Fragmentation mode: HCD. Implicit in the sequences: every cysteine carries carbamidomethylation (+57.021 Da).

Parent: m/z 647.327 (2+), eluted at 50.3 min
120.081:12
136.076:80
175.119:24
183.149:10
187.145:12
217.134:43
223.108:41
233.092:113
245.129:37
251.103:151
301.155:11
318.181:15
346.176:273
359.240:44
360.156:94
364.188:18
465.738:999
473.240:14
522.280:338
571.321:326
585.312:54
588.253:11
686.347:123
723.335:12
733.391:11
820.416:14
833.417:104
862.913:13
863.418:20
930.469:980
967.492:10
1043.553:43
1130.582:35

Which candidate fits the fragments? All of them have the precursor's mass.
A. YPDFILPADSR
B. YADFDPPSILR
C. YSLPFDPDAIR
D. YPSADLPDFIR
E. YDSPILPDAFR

Option C: YSLPFDPDAIR.

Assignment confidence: 0.99
Peak identities: 120.081: F immonium, 136.076: Y immonium, 175.119: y1, 217.134: int. PF-28, 223.108: a2, 233.092: b2-18, 245.129: int. PF, 251.103: b2, 346.176: b3-18, 359.240: y3, 360.156: int. PFD, 364.188: b3, 465.738: y8(2+), 473.240: int. LPFD, 522.280: y9(2+), 571.321: y5, 686.347: y6, 723.335: b6, 833.417: y7, 930.469: y8, 1043.553: y9, 1130.582: y10